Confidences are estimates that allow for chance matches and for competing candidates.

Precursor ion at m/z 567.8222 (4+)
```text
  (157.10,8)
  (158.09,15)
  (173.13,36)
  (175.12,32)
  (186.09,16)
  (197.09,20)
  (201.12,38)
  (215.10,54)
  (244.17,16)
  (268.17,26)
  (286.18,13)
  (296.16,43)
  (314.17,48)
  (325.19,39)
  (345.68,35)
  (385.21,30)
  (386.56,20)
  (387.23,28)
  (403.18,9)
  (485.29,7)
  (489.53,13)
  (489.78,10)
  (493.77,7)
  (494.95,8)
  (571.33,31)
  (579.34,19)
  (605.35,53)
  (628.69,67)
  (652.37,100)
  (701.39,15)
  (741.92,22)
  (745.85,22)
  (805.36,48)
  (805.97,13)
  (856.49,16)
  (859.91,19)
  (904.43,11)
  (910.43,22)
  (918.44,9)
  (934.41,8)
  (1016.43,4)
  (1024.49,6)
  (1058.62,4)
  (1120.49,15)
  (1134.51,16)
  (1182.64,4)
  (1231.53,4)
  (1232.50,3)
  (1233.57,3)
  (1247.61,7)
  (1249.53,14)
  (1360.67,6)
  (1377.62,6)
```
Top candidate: [Acetyl]-ATVAATTKVPEIRDVTRIER (90%)
Modifications: acetylation on the N-terminus; Molecular formula: C97H170N30O32; Calculated monoisotopic mass: 2267.2597 Da; Mass error: -0.0 ppm; Explained intensity: 60%; Bonds covered: 9 of 19; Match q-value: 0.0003; Protein match: RuvB-like 2 (Ruvbl2, Q9WTM5); Organism: Mus musculus; Neutral mass: 2267.260 Da; Residues the ladder does not order: A1-T2, A5-T6, V9-E11, I12-D14, V15-E19
Matched peaks: 175.12 = y1, 387.23 = y6(2+), 579.34 = y9(2+), 386.56 = y9(3+), 741.92 = y12(2+), 494.95 = y12(3+), 805.97 = y13(2+), 856.49 = y14(2+), 571.33 = y14(3+), 628.69 = y16(3+), 652.37 = y17(3+), 489.53 = y17(4+), 215.10 = b2, 314.17 = b3, 385.21 = b4, 158.09 = y1-NH3, 197.09 = b2-H2O, 296.16 = b3-H2O, 286.18 = a3, 173.13 = internal-TV-CO, 201.12 = internal-TV, 489.78 = y17(4+) M+1

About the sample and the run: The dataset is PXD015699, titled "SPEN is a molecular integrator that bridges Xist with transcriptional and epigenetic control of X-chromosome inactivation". Sample: Mus musculus. Conditions of this sample: material: nuclear extract; extract: GFP-trap immunoprecipitate. The digesting enzyme was trypsin. Peptides were fragmented with HCD and the spectra were recorded on Q Exactive HF-X.